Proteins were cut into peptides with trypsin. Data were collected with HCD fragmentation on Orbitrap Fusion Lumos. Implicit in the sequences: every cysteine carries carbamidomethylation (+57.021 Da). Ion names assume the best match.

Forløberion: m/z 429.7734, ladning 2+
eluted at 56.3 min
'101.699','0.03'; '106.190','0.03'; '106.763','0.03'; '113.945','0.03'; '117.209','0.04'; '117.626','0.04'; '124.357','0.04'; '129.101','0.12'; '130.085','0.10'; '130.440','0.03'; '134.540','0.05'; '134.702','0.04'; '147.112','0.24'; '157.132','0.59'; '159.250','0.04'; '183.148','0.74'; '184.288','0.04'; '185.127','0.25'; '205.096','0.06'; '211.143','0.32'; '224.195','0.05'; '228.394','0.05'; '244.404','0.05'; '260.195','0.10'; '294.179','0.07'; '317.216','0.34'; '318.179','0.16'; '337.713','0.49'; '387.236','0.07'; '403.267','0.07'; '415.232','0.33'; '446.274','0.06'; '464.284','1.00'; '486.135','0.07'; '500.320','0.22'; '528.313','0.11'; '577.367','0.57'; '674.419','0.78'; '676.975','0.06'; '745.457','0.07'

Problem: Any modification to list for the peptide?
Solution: No, none.

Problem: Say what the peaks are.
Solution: 147.11 is y1+ +K, 260.20 is y2+ +L, 317.22 is y3+ +G, 464.28 is y4+ +F, 577.37 is y5+ +L, 674.42 is y6+ +P, 337.71 is y6++, 745.46 is y7+ +A, 185.13 is b2+ +LA, 129.10 is y1-H2O+, 130.09 is y1-NH3+, 446.27 is y4-H2O+, 157.13 is a2+, 183.15 is internal PL-CO, 205.10 is internal FG, 211.14 is internal PL, 318.18 is internal LFG, 415.23 is internal PLFG, 528.31 is internal PLFGL

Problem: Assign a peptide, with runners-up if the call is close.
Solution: LAPLFGLK (very high)

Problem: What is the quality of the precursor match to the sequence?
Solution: Against the calculated m/z of 429.7760, the error is -6.1 ppm.

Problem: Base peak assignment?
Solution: Identity of m/z 464.284: y4+ - the last 4 residues (FGLK), charge 1+.